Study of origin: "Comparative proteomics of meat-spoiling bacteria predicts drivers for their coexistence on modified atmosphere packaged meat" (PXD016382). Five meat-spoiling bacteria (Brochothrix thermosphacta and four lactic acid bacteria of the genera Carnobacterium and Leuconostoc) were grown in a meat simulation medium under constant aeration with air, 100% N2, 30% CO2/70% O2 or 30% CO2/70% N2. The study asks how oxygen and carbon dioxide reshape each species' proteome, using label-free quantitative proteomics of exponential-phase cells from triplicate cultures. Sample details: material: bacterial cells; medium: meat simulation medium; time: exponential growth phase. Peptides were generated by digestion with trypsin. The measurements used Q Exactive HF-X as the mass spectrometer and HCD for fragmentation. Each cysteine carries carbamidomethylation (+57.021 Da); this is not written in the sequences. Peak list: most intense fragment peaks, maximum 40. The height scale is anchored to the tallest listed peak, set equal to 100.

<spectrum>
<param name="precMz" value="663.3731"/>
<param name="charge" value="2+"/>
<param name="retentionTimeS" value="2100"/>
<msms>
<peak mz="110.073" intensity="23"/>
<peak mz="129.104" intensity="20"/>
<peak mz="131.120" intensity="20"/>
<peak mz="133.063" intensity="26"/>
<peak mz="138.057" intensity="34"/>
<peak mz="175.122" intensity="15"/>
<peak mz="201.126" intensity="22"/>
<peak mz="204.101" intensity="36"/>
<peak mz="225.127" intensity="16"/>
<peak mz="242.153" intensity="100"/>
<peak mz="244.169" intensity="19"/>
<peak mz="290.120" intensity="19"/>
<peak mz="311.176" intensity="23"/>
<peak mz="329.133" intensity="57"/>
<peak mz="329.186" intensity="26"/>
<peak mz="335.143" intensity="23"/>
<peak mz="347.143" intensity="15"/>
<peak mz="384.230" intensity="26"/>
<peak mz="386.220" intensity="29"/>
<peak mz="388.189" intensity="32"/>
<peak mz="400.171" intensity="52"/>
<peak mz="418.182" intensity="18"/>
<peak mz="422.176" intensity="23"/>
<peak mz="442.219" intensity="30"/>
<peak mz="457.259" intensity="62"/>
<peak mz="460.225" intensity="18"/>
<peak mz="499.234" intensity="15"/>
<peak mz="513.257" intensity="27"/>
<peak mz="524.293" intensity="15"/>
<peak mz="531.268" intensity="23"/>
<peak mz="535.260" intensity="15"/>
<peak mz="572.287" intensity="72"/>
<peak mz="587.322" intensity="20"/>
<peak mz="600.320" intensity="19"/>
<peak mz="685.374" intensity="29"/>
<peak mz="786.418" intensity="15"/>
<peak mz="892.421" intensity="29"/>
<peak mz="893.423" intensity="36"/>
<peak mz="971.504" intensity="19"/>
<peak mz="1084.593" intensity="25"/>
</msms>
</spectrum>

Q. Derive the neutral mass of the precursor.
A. The calculation (m/z − 1.00728) × 2 returns 1324.732 Da.

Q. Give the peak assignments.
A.
133.063 → y1
204.101 → y2
225.127 → b2-NH3
242.153 → b2
384.230 → internal-AKPS
388.189 → y4
587.322 → y6
971.504 → y10
1084.593 → y11

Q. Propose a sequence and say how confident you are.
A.
1. IQINGNVAKPSAN (99%)